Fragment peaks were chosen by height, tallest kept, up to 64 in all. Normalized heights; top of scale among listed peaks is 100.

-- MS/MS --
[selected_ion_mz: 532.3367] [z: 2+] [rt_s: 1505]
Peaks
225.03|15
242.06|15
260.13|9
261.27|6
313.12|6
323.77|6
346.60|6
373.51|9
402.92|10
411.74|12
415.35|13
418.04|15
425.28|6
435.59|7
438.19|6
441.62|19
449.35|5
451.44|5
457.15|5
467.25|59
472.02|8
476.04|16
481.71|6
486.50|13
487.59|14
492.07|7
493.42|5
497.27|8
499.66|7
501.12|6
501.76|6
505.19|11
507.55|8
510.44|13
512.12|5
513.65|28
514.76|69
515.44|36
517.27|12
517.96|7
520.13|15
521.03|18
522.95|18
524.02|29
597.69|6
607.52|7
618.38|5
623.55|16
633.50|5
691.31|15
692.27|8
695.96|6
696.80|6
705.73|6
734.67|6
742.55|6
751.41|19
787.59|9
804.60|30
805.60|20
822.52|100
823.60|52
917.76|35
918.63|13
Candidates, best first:
1. LQAQHLLLK (confidence 0.99)
Modifications: none
Precursor error: +3.6 ppm
Share of listed intensity explained: 40%
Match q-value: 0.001
Protein: C2H2-type domain-containing protein (Tb10.70.5020, Q38BY1)
Interpreted peaks: 242.06 b2, 260.13 y2, 373.51 y3, 476.04 y8^2+, 486.50 y4, 623.55 y5, 691.31 b6, 692.27 b6 isotope, 734.67 y6-17, 751.41 y6, 787.59 b7-17, 804.60 b7, 805.60 b7 isotope, 822.52 y7, 823.60 y7 isotope, 917.76 b8, 918.63 b8 isotope

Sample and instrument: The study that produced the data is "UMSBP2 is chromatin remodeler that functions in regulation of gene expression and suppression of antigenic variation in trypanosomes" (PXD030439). This sample is of Trypanosoma brucei origin. Sample conditions: material: cell lysate; treatment: affinity pull-down with TbUMSBP2 bait; extract: high-salt eluate, SDS-PAGE gel band, tryptic digest. Digest: trypsin. Instrument used: LTQ Orbitrap. Fragmentation used: CID. Fragment m/z values are accurate only to about 0.5.